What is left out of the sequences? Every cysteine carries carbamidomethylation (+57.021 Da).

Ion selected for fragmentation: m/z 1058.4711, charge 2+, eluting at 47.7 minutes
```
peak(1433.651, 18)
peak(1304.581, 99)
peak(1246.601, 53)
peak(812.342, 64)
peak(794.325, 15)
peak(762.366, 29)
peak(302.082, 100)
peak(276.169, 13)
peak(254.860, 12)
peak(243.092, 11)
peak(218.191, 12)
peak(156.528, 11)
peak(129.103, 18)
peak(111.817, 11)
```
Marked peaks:
762.366  y7
1304.581  y13
1433.651  y14 +E
812.342  b6
129.103  y1-H2O
794.325  b6-H2O
276.169  int FK
Sequence: EDYFKEPSSAAEPSESSQK
How sure: 0.60
Could also be: other (confidence 0.40)

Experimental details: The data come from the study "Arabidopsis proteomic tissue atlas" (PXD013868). Origin (species): Arabidopsis thaliana. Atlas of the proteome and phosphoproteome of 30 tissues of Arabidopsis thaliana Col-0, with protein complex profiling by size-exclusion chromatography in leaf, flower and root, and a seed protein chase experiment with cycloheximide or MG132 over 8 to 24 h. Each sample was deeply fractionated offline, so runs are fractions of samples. Experimental condition: strain: Columbia-0; genotype: wild type. The protease here was trypsin. Tandem mass spectra were obtained on Q Exactive HF by means of HCD fragmentation.